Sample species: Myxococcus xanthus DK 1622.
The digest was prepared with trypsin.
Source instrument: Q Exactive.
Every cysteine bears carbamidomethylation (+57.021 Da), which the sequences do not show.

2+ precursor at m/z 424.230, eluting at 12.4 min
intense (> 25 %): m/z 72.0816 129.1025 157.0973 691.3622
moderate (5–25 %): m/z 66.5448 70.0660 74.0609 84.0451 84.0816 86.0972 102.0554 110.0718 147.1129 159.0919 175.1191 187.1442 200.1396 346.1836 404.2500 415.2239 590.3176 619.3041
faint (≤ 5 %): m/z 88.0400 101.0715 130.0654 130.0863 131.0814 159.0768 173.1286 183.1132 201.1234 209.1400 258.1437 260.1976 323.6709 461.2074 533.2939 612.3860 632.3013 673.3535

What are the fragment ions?
147.11: y(1), 260.20: y(2), 404.25: y(4), 533.29: y(5), 590.32: y(6), 691.36: y(7), 346.18: y(7)^2, 157.10: b(2), 258.14: b(3), 130.09: y(1)-NH3, 673.35: y(7)-H2O, 129.10: a(2), 415.22: parent-H2O^2, 131.08: internal-TG-CO, 159.08: internal-TG, 173.13: internal-VT-CO, 183.11: internal-VT-H2O, 201.12: internal-VT, 72.08: Imm-V, 74.06: Imm-T, 84.05: Imm-E-H2O, 84.08: Imm-K-NH3, 86.10: Imm-L/I, 102.06: Imm-E

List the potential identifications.
GVTGEGSLK - 99%